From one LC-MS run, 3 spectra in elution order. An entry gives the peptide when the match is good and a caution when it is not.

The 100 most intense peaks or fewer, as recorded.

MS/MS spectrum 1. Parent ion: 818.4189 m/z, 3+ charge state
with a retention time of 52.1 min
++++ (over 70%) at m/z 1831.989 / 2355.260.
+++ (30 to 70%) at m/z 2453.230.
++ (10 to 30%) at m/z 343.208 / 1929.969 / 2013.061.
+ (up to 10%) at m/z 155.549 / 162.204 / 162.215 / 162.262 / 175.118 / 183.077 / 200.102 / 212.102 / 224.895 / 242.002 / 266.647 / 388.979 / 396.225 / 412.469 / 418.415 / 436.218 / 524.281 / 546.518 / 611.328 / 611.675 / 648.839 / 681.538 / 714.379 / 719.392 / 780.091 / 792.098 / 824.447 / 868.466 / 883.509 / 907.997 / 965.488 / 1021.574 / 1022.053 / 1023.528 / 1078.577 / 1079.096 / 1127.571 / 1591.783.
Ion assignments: 175.118 (y1), 343.208 (y3), 1591.783 (y15), 1929.969 (y19), 965.488 (y19++), 1127.571 (y23++), 200.102 (b2), 524.281 (b6), 824.447 (y17-H3PO4++), 1831.989 (y19-H3PO4), 1021.574 (y21-H3PO4++), 1078.577 (y23-H3PO4++), 183.077 (b2-NH3), 2013.061 (b22-H3PO4), 2453.230 (precursor), 212.102 (internal GGP)
Leading candidate: AQGGPLPSGPKPFAARPTAAAS(+79.97)PAR [fair, 80%]; alternatively AQGGPLPSGPKPFAARPT(+79.97)AAASPAR [speculative, 5%]
Too few site-determining ions to place the modification firmly.

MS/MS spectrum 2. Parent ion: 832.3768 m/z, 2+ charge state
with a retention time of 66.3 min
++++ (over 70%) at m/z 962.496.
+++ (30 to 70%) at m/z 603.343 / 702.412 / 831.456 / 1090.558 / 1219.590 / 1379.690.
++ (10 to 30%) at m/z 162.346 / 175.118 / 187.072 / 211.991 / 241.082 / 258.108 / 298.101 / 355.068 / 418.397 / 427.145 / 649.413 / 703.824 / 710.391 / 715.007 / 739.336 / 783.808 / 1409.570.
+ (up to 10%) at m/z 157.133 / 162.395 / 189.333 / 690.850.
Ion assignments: 175.118 (y1), 603.343 (y5), 702.412 (y6), 962.496 (y8), 1090.558 (y9), 1219.590 (y10), 241.082 (b2-H2O), 298.101 (b3-H2O), 427.145 (b4-H2O), 187.072 (internal EG), 258.108 (internal EQ)
Leading candidate: EEGEEQMEVTEVVR [good, 90%]

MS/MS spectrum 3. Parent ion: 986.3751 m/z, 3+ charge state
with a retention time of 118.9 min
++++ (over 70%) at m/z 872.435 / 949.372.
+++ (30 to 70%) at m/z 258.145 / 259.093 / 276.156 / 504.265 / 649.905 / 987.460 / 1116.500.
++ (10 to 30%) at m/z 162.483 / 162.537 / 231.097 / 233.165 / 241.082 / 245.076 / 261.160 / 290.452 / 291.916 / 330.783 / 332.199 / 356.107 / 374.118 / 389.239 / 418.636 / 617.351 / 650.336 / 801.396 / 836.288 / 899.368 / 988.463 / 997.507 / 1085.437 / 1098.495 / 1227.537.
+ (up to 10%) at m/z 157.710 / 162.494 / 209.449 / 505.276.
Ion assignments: 276.156 (y2), 389.239 (y3), 504.265 (y4), 617.351 (y5), 899.368 (y7), 1085.437 (y9), 261.160 (b2), 332.199 (b3), 949.372 (b8), 258.145 (y2-H2O), 801.396 (y7-H3PO4), 872.435 (y8-H3PO4), 1116.500 (y10-H3PO4), 233.165 (a2), 231.097 (internal EE-CO), 241.082 (internal EE-H2O), 245.076 (internal ED), 259.093 (internal EE), 356.107 (internal EED-H2O), 374.118 (internal EED)
Leading candidate: IFAEEEDDYEDEEEEDAS(+79.97)DLDIEK [good, 90%]

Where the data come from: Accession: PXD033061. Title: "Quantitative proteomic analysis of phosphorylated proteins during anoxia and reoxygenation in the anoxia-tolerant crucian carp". The material is from Carassius carassius. Sample conditions: material: brain; extract: phosphopeptides (TiO2 enrichment). Peptides were produced with trypsin as the protease. The mass spectrometer was Q Exactive.